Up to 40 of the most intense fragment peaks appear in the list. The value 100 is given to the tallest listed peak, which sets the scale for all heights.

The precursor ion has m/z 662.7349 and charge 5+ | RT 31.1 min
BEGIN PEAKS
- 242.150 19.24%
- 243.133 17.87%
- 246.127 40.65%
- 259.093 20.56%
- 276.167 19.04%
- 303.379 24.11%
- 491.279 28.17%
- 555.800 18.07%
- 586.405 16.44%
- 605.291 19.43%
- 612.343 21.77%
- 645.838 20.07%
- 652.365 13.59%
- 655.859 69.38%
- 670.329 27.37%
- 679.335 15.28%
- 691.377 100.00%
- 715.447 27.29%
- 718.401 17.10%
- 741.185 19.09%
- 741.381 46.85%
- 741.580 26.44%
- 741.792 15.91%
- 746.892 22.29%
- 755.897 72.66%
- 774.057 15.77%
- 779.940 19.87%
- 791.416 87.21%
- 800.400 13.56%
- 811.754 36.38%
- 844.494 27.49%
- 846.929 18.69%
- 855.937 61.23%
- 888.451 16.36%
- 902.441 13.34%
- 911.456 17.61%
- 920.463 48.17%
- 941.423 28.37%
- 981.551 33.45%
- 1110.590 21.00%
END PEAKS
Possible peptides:
- QVEQEKCELQAALEEAEASLEHEEGKILR (prob. 45%)
- QVEQEKCEIQAALEEAEASLEHEEGKILR (prob. 45%)
Neutral mass: 3308.638 Da
Peak assignments (first sequence): 242.150 int(LQ); 243.133 int(EL); 259.093 int(EE); 491.279 y8^2+; 555.800 y9^2+; 586.405 y5; 612.343 y10^2+; 655.859 y11^2+; 670.329 b12-H2O^2+; 679.335 b12^2+; 691.377 y12^2+; 715.447 y6; 746.892 y13-H2O^2+; 755.897 y13^2+; 791.416 y14^2+; 844.494 y7; 846.929 y15-H2O^2+; 855.937 y15^2+; 911.456 y16-H2O^2+; 920.463 y16^2+; 981.551 y8; 1110.590 y9

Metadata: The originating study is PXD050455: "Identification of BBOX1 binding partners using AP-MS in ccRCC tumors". The specimen is from Homo sapiens. Conditions of this sample: material: cell-derived xenograft tumor; extract: HA-agarose immunoprecipitate, tryptic digest. Peptides were generated by digestion with trypsin. Instrument = Q Exactive HF; fragmentation = HCD.